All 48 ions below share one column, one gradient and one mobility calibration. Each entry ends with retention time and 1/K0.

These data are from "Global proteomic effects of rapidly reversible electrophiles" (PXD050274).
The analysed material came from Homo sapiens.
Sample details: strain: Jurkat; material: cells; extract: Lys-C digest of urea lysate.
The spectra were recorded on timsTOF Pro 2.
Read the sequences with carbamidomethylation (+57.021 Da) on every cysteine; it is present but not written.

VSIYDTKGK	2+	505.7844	17.9	0.852
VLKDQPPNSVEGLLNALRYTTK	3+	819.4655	41.1	1.077
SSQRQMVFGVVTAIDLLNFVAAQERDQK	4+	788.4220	53.6	1.003
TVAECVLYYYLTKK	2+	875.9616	40.9	1.152
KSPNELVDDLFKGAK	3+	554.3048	34.6	0.831
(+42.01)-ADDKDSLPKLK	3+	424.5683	23.7	0.759
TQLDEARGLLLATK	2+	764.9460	33.3	1.075
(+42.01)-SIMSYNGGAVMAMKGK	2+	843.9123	35.1	1.096
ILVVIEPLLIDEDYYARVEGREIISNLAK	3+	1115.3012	51.3	1.213
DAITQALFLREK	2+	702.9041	35.7	1.035
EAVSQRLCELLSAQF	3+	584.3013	46.1	0.809
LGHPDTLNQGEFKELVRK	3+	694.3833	26.4	0.944
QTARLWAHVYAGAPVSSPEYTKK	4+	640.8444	27.3	0.956
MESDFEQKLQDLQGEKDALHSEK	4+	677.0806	30.8	0.930
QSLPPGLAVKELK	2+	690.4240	26.9	1.029
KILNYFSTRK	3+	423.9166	23.0	0.709
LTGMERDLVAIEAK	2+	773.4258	31.6	1.073
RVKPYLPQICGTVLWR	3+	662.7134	35.5	0.909
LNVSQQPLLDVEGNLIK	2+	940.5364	41.7	1.171
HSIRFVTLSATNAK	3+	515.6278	24.9	0.853
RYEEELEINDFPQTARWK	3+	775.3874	32.6	0.988
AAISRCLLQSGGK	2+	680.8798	22.9	0.995
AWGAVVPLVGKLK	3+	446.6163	37.0	0.812
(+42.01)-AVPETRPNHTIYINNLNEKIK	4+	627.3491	28.6	0.905
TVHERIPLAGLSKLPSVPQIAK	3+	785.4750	34.1	1.059
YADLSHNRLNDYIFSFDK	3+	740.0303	37.6	0.941
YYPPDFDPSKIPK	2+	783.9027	32.1	1.070
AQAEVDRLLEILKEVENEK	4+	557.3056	46.9	0.828
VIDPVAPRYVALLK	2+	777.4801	32.0	1.110
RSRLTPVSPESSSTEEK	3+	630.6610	17.2	0.909
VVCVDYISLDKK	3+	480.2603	29.5	0.766
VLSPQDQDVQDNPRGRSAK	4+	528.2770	17.3	0.798
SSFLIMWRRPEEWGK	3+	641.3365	36.9	0.884
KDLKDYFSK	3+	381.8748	24.7	0.712
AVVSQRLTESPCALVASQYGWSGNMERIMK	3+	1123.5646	38.4	1.254
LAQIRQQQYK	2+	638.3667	17.3	0.961
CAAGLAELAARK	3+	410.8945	25.0	0.759
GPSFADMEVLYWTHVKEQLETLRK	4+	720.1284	44.9	0.943
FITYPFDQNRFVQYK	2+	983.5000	36.4	1.161
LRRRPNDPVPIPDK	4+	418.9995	19.0	0.785
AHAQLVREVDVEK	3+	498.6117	20.2	0.827
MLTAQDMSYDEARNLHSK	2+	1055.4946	26.0	1.203
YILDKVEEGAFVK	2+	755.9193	33.3	1.076
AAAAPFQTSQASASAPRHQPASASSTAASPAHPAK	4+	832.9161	19.5	1.059
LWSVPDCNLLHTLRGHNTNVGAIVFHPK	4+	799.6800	37.5	1.031
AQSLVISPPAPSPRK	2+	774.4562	26.0	1.069
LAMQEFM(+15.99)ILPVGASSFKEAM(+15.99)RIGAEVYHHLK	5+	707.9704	50.5	0.939
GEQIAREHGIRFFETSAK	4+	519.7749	25.3	0.859